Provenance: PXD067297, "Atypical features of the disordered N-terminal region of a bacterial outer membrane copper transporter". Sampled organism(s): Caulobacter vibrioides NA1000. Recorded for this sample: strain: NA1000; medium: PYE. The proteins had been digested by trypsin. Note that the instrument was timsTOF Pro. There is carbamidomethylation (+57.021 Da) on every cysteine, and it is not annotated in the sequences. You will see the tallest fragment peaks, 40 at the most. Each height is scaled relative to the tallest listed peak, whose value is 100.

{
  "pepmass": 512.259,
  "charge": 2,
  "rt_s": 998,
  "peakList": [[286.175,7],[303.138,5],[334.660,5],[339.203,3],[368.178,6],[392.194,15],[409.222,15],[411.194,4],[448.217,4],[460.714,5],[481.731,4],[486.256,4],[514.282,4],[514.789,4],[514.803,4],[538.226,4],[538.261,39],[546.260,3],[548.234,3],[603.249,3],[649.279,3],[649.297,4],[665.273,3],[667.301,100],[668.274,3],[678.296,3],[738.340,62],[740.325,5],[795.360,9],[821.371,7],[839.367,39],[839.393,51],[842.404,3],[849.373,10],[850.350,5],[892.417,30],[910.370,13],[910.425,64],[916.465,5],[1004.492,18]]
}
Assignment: LATAEEYAR [near certain]
Modified residues: none; Theoretical neutral mass: 1022.5033 Da; Intensity explained: 70%; Backbone bonds with an ion: 6 of 8; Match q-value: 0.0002; Stretches of unproven order: Y7-R9
Peaks accounted for: b3 at 286.175, b4-H2O at 339.203, y3-NH3 at 392.194, y3 at 409.222, y7-H2O²⁺ at 411.194, b5 at 486.256, y4 at 538.261, y5-H2O at 649.297, y5 at 667.301, y6 at 738.340, y7-H2O at 821.371, y7 at 839.393, y8-H2O at 892.417, y8 at 910.425